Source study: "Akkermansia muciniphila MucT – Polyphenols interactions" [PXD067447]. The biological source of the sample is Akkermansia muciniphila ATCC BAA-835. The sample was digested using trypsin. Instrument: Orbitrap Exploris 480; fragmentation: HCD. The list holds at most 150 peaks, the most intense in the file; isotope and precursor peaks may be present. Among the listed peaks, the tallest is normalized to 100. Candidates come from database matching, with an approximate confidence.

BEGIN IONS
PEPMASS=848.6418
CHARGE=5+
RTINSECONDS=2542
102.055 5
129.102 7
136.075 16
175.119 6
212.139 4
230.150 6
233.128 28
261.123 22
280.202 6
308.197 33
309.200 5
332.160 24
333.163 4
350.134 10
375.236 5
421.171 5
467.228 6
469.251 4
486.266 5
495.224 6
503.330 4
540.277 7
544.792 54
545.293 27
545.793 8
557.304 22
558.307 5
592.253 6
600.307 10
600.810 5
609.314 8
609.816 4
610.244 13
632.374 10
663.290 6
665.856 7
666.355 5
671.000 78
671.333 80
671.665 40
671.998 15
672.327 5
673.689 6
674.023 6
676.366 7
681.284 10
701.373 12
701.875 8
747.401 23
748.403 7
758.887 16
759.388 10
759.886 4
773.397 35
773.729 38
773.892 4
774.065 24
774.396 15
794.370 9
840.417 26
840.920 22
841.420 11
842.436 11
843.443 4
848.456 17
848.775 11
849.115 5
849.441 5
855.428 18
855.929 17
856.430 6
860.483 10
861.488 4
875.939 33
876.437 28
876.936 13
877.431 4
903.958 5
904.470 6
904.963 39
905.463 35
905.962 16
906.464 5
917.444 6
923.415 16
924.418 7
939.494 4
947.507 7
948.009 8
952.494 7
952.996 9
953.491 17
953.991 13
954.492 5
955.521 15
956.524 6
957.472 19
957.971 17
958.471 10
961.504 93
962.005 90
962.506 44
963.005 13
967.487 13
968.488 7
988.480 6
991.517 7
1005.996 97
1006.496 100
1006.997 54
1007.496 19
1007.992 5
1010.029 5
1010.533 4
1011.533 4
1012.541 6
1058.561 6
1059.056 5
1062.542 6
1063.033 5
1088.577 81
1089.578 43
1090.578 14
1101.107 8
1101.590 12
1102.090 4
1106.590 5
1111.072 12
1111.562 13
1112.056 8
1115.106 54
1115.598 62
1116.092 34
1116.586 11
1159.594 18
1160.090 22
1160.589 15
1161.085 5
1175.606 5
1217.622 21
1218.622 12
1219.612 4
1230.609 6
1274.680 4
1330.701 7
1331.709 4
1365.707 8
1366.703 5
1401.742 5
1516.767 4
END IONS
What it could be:
* TKQQAPSTIGYADGKYVLPPLPYAYDALEPMLDEKTVR: 0.99
Chemical formula: C193H300N46O59S
Calculated mass: 4238.1609 Da
Mass error: +2.8 ppm
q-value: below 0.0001
Source protein: Superoxide dismutase (Amuc_1592, B2ULM5)
Residues: 2-39
Observed mass: 4238.173 Da
Annotated peaks:
  175.12 y(1)
  375.24 y(3)
  503.33 y(4)
  632.37 y(5)
  747.40 y(6)
  860.48 y(7)
  991.52 y(8)
  1088.58 y(9)
  544.79 y(9)++
  1217.62 y(10)
  609.31 y(10)++
  1330.70 y(11)
  665.86 y(11)++
  1401.74 y(12)
  701.37 y(12)++
  1516.77 y(13)
  758.89 y(13)++
  840.42 y(14)++
  875.94 y(15)++
  957.47 y(16)++
  1006.00 y(17)++
  671.00 y(17)+++
  1062.54 y(18)++
  1111.07 y(19)++
  1159.59 y(20)++
  773.40 y(20)+++
  230.15 b(2)
  486.27 b(4)
  557.30 b(5)
  842.44 b(8)
  955.52 b(9)
  1012.54 b(10)
  1175.61 b(11)
  855.43 b(16)++
  904.96 b(17)++
  961.50 b(18)++
  1010.03 b(19)++
  673.69 b(19)+++
  1058.56 b(20)++
  1115.11 b(21)++
  600.31 y(10)-H2O++
  212.14 b(2)-H2O
  540.28 b(5)-NH3
  952.49 b(18)-H2O++
  1106.59 b(21)-NH3++
  233.13 int. PY-CO
  261.12 int. PY
  308.20 int. LPP
  332.16 int. PYA
  350.13 int. YAD
  421.17 int. AYDA
  495.22 int. PYAY
  681.28 int. PYAYDA
  102.06 imm(E)
  136.08 imm(Y)
  309.20 int. LPP isotope
  333.16 int. PYA isotope
  545.29 y(9)++ isotope
  545.79 y(9)++ 2nd isotope
  558.31 b(5) isotope
  600.81 y(10)-H2O++ isotope
  609.82 y(10)++ isotope
  666.36 y(11)++ isotope
  671.33 y(17)+++ isotope
  671.67 y(17)+++ 2nd isotope
  672.00 y(17)+++ 3rd isotope
  674.02 b(19)+++ isotope
  701.88 y(12)++ isotope
  748.40 y(6) isotope
  759.39 y(13)++ isotope
  759.89 y(13)++ 2nd isotope
  773.73 y(20)+++ isotope
  774.07 y(20)+++ 2nd isotope
  774.40 y(20)+++ 3rd isotope
  840.92 y(14)++ isotope
  841.42 y(14)++ 2nd isotope
  843.44 b(8) isotope
  855.93 b(16)++ isotope
  856.43 b(16)++ 2nd isotope
  861.49 y(7) isotope
  876.44 y(15)++ isotope
  876.94 y(15)++ 2nd isotope
  877.43 y(15)++ 3rd isotope
  905.46 b(17)++ isotope
  905.96 b(17)++ 2nd isotope
  906.46 b(17)++ 3rd isotope
  953.00 b(18)-H2O++ isotope
  953.49 b(18)-H2O++ 2nd isotope
  953.99 b(18)-H2O++ 3rd isotope
  956.52 b(9) isotope
  957.97 y(16)++ isotope
  958.47 y(16)++ 2nd isotope
  962.01 b(18)++ isotope
  962.51 b(18)++ 2nd isotope
  963.01 b(18)++ 3rd isotope
  1006.50 y(17)++ isotope
  1007.00 y(17)++ 2nd isotope
  1007.50 y(17)++ 3rd isotope
  1010.53 b(19)++ isotope
  1059.06 b(20)++ isotope
  1089.58 y(9) isotope
  1090.58 y(9) 2nd isotope
  1115.60 b(21)++ isotope
  1116.09 b(21)++ 2nd isotope
  1116.59 b(21)++ 3rd isotope
  1160.09 y(20)++ isotope
  1160.59 y(20)++ 2nd isotope
  1161.09 y(20)++ 3rd isotope
  1218.62 y(10) isotope
  1331.71 y(11) isotope